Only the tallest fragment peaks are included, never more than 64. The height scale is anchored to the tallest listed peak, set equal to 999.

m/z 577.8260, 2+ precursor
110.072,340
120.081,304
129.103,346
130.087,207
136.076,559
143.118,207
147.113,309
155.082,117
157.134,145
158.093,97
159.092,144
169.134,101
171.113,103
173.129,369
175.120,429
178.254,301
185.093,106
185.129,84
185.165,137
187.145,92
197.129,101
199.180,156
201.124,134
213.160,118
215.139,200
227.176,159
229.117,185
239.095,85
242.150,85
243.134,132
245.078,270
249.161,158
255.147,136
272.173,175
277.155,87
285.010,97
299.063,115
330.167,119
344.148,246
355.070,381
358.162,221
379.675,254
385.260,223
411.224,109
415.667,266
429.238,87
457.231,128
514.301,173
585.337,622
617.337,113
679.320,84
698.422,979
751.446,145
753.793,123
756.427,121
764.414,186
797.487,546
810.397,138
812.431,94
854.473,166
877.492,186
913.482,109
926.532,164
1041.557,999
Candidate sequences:
  IN[Deamidated]EVLAEIPR | 99%
Monoisotopic mass: 1153.6343 Da | Share of listed intensity explained: 42% | Observed mass: 1153.637 Da | Order taken from the database: none
Assigned peaks: y9+ at 1041.557; y6+ at 698.422; y5+ at 585.337; y7+ at 797.487; y1+ at 175.120; int(N[Deamidated]EV) at 344.148; y3+ at 385.260; b3+ at 358.162; b2+ at 229.117; y2+ at 272.173; y4+ at 514.301; y8+ at 926.532; y2-NH3+ at 255.147; a2+ at 201.124; b4+ at 457.231; a3+ at 330.167; int(AEIP) at 411.224; y1-NH3+ at 158.093; a4+ at 429.238

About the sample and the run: Sample organism: Moorella thermoacetica ATCC 39073. Experimental condition: strain: ATCC 39073. Digestion enzyme: trypsin. The instrument was Orbitrap Fusion Lumos, and the fragmentation method was HCD.